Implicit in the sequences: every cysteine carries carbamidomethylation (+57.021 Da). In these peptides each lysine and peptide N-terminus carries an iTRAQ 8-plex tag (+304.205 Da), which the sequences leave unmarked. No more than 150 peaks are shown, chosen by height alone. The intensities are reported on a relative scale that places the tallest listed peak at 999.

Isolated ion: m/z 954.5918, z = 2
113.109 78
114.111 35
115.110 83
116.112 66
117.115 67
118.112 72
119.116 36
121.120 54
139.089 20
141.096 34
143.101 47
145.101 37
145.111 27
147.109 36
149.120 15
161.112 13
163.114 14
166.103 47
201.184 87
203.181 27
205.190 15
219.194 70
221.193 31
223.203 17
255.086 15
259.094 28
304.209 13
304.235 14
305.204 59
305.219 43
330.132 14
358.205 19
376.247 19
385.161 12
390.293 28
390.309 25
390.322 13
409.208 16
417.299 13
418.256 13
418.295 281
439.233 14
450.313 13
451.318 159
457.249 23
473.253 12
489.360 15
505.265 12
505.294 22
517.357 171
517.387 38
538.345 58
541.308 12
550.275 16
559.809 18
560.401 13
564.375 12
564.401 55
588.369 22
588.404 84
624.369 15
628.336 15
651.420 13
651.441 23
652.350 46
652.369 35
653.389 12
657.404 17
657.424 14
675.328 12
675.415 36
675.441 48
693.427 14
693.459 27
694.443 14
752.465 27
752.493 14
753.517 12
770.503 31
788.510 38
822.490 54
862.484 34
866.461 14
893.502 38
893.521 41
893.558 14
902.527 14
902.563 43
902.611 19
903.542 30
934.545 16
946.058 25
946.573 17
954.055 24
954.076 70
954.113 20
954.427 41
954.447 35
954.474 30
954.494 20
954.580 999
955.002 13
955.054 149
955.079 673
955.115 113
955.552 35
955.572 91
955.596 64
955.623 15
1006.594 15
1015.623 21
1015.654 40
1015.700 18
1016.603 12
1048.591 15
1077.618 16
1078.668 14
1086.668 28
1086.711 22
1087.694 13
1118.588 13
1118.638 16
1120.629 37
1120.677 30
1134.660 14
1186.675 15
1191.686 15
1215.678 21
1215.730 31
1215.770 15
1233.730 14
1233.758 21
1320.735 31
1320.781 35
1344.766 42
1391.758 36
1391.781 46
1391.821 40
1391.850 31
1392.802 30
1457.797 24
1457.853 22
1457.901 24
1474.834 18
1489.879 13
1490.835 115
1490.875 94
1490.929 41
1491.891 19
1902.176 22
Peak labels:
tag reporter	113.109
tag reporter	114.111
tag reporter	115.110
tag reporter	116.112
tag reporter	117.115
tag reporter	118.112
tag reporter	119.116
tag reporter	121.120
int. EE	259.094
int. AEE	330.132
a1	390.309
b1	418.295
y1	451.318
b2	517.357
a3	560.401
y2	564.401
b3	588.404
y9-NH3²⁺	652.369
b4-H2O	657.424
b4	675.441
y3	693.459
b5-H2O	770.503
b5	788.510
y4	822.490
y5	893.521
b6	902.563
precursor-NH3²⁺	946.058
precursor²⁺	954.580
precursor²⁺+i	955.079
y6	1006.594
b7	1015.654
b8	1086.668
b9	1215.730
y8	1233.758
y9	1320.781
b10	1344.766
y10	1391.821
b11	1457.853
y11	1490.875
Possible identities:
#1 IVASLNLAEELK (99%)
Formula: C72[13C]14H150N20[15N]2O25
Precursor mass error: +7.2 ppm
Backbone bonds with an ion: 11 of 11
Protein: Uncharacterized protein (Ahy_B06g086102, A0A444YWP8)

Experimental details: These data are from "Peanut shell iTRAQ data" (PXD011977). The biological material was derived from Arachis hypogaea. Recorded for this sample: run type: fraction series; material: shell; extract: high-pH reversed-phase peptide fraction; itraq channels: mixed treatment conditions. The protein sample was treated with trypsin for digestion. The instrument used was TripleTOF 5600.